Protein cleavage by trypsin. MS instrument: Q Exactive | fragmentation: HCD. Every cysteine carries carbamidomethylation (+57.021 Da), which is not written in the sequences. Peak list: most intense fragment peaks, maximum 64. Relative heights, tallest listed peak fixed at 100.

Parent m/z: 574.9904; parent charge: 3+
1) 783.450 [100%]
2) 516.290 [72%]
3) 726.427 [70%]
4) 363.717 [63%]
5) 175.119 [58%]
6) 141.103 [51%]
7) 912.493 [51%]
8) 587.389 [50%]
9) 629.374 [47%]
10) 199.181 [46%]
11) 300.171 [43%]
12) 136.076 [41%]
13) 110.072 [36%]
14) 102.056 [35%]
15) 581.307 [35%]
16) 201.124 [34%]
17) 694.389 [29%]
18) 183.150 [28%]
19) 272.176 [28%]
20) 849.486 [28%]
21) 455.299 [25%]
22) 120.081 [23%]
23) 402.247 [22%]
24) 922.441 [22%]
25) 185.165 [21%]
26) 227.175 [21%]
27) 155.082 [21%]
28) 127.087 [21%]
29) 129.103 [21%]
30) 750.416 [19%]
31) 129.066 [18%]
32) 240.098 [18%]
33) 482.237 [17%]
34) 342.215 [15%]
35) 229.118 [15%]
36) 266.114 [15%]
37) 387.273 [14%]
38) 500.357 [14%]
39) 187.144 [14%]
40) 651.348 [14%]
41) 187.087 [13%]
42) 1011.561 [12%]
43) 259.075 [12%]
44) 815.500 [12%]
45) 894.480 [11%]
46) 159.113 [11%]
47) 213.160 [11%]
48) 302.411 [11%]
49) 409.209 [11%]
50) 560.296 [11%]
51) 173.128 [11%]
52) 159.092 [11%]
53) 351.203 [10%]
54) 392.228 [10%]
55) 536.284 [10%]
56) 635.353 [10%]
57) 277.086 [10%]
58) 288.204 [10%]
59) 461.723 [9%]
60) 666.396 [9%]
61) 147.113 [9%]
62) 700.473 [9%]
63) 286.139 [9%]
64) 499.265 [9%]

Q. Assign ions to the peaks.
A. 175.12 -> y1, 288.20 -> y2, 402.25 -> y3, 516.29 -> y4, 629.37 -> y5, 726.43 -> y6, 363.72 -> y6++, 783.45 -> y7, 392.23 -> y7++, 912.49 -> y8, 1011.56 -> y9, 499.27 -> b8++, 894.48 -> y8-H2O, 240.10 -> b2-H2O, 482.24 -> b3-H2O, 581.31 -> b4-H2O, 694.39 -> b5-H2O, 102.06 -> a1, 127.09 -> internal GP-CO, 155.08 -> internal GP, 185.17 -> internal VL-CO, 201.12 -> internal VE-CO, 213.16 -> internal VL, 229.12 -> internal VE, 286.14 -> internal VEG, 342.22 -> internal K[GG]V, 455.30 -> internal K[GG]VL

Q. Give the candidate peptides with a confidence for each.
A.
* EQK[GG]VLVEGPLNNLR 99%

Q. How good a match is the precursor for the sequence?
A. The calculated value is m/z 574.9881, and the resulting error is +4.0 ppm.

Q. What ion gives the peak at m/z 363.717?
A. Peak m/z 363.717 -> y6++: the last 6 residues (PLNNLR), charge 2+.